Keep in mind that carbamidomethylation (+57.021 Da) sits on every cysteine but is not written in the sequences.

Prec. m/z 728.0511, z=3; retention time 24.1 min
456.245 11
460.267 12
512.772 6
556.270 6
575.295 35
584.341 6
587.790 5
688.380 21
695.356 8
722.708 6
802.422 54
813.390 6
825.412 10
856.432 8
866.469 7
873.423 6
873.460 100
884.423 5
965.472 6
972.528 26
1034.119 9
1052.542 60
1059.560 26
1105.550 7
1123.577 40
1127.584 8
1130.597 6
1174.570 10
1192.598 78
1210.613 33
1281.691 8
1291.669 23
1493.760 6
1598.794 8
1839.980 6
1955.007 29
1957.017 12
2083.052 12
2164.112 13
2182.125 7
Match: VQDLKPNAGEASVANLDWVR (prob. 99%)
Elemental formula: C95H152N28O31; Calculated monoisotopic mass: 2181.1178 Da; Share of listed intensity explained: 82%; Bond coverage: 14 of 19; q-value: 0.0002; Observed mass: 2181.131 Da; Residues the ladder does not order: P6-A8, G9-E10, W18-R20
Assignments: y(3) at 460.267, y(4) at 575.295, y(5) at 688.380, y(6) at 802.422, y(7) at 873.460, y(8) at 972.528, y(9) at 1059.560, y(10) at 1130.597, y(15) at 1598.794, y(17) at 1839.980, y(18) at 1955.007, y(19) at 2083.052, b(4) at 456.245, b(5) at 584.341, b(8) at 866.469, b(10) at 1052.542, b(11) at 1123.577, b(12) at 1210.613, y(7)-NH3 at 856.432, b(12)-H2O at 1192.598, b(13)-H2O at 1291.669, precursor at 2182.125

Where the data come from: enzyme=trypsin. The data come from timsTOF Pro.